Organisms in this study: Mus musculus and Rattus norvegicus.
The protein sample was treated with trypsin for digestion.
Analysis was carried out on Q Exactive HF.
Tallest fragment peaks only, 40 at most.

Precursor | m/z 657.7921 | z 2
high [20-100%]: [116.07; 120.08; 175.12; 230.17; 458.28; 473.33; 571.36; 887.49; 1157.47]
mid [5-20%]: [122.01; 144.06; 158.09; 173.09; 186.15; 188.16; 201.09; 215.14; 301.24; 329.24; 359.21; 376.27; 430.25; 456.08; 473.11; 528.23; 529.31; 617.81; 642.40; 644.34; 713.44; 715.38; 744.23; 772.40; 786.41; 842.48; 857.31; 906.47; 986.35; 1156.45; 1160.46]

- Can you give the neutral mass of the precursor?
  Mass (neutral) 1313.570 Da, computed as (m/z − 1.00728) × 2.

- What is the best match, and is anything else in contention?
    (tmt)-VELAAEC(mmts)C(mmts)R - firm, 99%

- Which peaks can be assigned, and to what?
  - y1 +R, 175.12
- y3 +C(mmts)C(mmts), 473.11
- y6 +AAE, 744.23
- y7 +L, 857.31
- y8 +E, 986.35
- b1 +(tmt)-V, 329.24
- b2 +E, 458.28
- b3 +L, 571.36
- b4 +A, 642.40
- b5 +A, 713.44
- b6 +E, 842.48
- y1-NH3, 158.09
- y3-NH3, 456.08
- a1, 301.24
- cleaved tag, 230.17

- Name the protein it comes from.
  Rho guanine nucleotide exchange factor 1 (Arhgef1, Q61210, Mus musculus), residues 587 to 595; number of other genes with the same peptide: 1.

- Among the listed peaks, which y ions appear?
  y1, y3, y6, y7 and y8.

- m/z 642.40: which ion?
  The ion observed at m/z 642.40 is b4. It represents the first 4 residues (VELA), charge 1+.

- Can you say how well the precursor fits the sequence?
  Error in ppm: -8.1 (calculated m/z 657.7974).